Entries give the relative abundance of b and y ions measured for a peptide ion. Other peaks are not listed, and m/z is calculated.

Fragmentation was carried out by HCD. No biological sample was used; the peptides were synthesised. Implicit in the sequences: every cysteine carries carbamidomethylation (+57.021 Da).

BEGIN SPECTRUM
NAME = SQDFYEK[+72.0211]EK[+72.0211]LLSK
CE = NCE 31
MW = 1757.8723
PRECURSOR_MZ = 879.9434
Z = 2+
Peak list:
147.113;0.40 y1
216.098;0.72 b2
234.145;0.59 y2
331.125;1.00 b3
347.229;0.20 y3
395.239;0.46 y6^2
460.313;0.19 y4
495.298;0.02 y7^2
660.429;0.26 y5
714.885;0.02 y10^2
770.299;0.01 b6
772.398;0.02 y11^2
789.472;0.19 y6
836.427;0.11 y12^2
989.588;0.12 y7
1118.630;0.07 y8
1281.694;0.40 y9
1428.762;0.10 y10
1543.789;0.20 y11
END SPECTRUM

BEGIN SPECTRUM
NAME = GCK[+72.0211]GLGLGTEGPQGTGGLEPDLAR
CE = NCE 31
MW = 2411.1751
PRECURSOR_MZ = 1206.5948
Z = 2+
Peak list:
175.119;0.39 y1
246.156;0.19 y2
359.240;0.32 y3
475.197;0.35 b4
571.320;1.00 y5
645.302;0.09 b6
684.349;0.11 y14^2
700.362;0.40 y6
771.865;0.01 b16^2
813.446;0.08 y7
815.408;0.15 b8
856.917;0.40 b18^2
870.468;0.04 y8
884.447;0.02 y18^2
912.958;0.03 y19^2
927.489;0.38 y9
969.500;0.16 y20^2
998.011;0.01 y21^2
1085.559;0.32 y11
1098.069;0.11 y22^2
1102.520;0.03 b11
1310.670;0.23 y13
1327.631;0.04 b13
1367.691;0.61 y14
1384.653;0.04 b14
1496.734;0.12 y15
1597.782;0.04 y16
1599.743;0.09 b17
1654.803;0.22 y17
1712.827;0.24 b18
1767.887;0.04 y18
1824.909;0.35 y19
1995.014;0.05 y21
2053.949;0.01 b21
END SPECTRUM

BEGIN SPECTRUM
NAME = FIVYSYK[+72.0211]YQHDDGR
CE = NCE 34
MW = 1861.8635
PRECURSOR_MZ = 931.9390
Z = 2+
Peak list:
175.119;0.12 y1
232.140;0.50 y2
261.160;1.00 b2
347.167;0.23 y3
360.228;0.25 b3
462.194;0.17 y4
523.292;0.02 b4
545.749;0.06 y8^2
599.253;0.27 y5
610.324;0.03 b5
627.281;0.06 y9^2
670.797;0.09 y10^2
727.312;0.19 y6
752.329;0.14 y11^2
801.863;0.06 y12^2
890.375;0.44 y7
1090.491;0.30 y8
1253.555;0.25 y9
1340.587;0.53 y10
1503.650;0.42 y11
1602.718;0.21 y12
END SPECTRUM

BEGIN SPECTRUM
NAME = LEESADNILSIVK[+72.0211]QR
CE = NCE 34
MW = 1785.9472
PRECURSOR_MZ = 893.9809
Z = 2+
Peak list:
175.119;0.61 y1
243.134;0.41 b2
303.178;0.17 y2
372.177;0.08 b3
503.294;0.30 y3
602.362;0.25 y4
715.446;0.18 y5
802.478;0.63 y6
915.562;1.00 y7
1028.646;0.19 y8
1142.689;0.25 y9
1257.716;0.30 y10
1328.753;0.17 y11
1415.785;0.15 y12
1544.828;0.10 y13
END SPECTRUM

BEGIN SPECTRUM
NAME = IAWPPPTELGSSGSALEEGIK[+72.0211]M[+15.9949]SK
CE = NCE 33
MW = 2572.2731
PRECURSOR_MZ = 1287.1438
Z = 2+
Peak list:
147.113;0.10 y1
185.128;0.06 b2
234.145;0.12 y2
371.208;0.11 b3
381.180;0.23 y3
468.261;0.19 b4
581.296;0.25 y4
694.380;0.05 y5
751.402;0.19 y6
880.444;0.14 y7
1009.487;0.10 y8
1053.517;0.43 y20^2
1102.044;1.00 y21^2
1122.571;0.07 y9
1424.694;0.08 y13
1568.747;0.14 y15
END SPECTRUM

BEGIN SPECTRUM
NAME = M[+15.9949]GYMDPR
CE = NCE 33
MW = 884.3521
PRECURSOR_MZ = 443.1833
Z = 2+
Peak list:
175.119;0.13 y1
205.064;0.07 b2
272.172;1.00 y2
368.127;0.11 b3
387.199;0.01 y3
499.168;0.01 b4
518.239;0.02 y4
614.195;0.01 b5
681.302;0.01 y5
738.324;0.03 y6
END SPECTRUM

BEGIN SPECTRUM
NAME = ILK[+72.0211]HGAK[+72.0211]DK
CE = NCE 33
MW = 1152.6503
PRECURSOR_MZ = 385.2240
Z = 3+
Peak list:
147.113;0.20 y1
262.140;0.34 y2
364.190;0.74 y6^2
462.256;0.31 y3
464.248;0.22 y7^2
520.790;0.11 y8^2
533.293;0.20 y4
590.314;1.00 y5
727.373;0.84 y6
927.489;0.05 y7
END SPECTRUM

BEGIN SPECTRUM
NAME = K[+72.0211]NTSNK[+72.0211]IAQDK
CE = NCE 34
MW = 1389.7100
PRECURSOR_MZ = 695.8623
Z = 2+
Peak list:
147.113;0.55 y1
262.140;0.35 y2
315.166;0.75 b2
390.198;0.19 y3
416.214;0.24 b3
461.235;1.00 y4
503.246;0.17 b4
538.783;0.06 y9^2
574.320;0.31 y5
617.289;0.09 b5
774.436;0.11 y6
817.405;0.10 b6
888.479;0.21 y7
975.511;0.36 y8
1076.558;0.58 y9
1129.585;0.12 b9
1190.601;0.32 y10
END SPECTRUM

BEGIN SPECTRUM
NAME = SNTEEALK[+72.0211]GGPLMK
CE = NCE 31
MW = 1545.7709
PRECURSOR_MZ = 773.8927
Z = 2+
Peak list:
147.113;1.00 y1
202.082;0.38 b2
278.153;0.58 y2
303.130;0.28 b3
432.173;0.21 b4
458.270;0.11 y8^2
488.290;0.30 y4
530.251;0.16 b10^2
545.312;0.32 y5
602.333;0.87 y6
635.320;0.09 b12^2
745.336;0.07 b7
802.449;0.74 y7
915.533;0.55 y8
986.570;0.35 y9
1002.474;0.22 b9
1115.613;0.38 y10
END SPECTRUM